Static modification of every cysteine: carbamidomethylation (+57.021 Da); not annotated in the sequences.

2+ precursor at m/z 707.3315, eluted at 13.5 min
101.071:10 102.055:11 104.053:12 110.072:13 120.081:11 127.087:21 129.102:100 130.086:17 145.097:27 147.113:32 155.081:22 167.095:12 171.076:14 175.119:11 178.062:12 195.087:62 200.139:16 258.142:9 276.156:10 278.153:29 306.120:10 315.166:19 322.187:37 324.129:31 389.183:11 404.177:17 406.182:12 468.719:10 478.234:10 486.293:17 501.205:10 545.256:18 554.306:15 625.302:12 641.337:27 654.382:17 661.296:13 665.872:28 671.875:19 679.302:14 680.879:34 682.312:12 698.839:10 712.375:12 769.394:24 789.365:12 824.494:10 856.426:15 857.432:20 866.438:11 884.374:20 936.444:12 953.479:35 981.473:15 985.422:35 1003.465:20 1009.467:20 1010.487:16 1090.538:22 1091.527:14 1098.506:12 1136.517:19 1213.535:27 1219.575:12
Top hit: GHEHSIQFAEMK [very high, 99%]
Mods: none
Theoretical neutral mass: 1412.6507 Da
Bonds covered: 9 of 11
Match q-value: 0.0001
Organism: Homo sapiens
What each peak is:
129.102 → y1-H2O
195.087 → b2
953.479 → y8
147.113 → y1
324.129 → b3
278.153 → y2
1090.538 → y9
1136.517 → b10
130.086 → y1-NH3
110.072 → H immonium
661.296 → b6
789.365 → b7
104.053 → M immonium
1219.575 → y10
167.095 → a2
936.444 → b8
625.302 → y5
102.055 → E immonium
389.183 → y3-H2O
866.438 → y7
120.081 → F immonium
478.234 → y4
468.719 → b8^2
306.120 → b3-H2O
101.071 → Q immonium

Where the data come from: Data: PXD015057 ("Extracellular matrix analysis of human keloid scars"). Species: Homo sapiens. Experimental condition: material: dermis (de-epithelialized skin); extract: 0.5 M sodium chloride (loosely bound ECM fraction). The peptides come from proteins digested with trypsin. The peptides were measured on Q Exactive.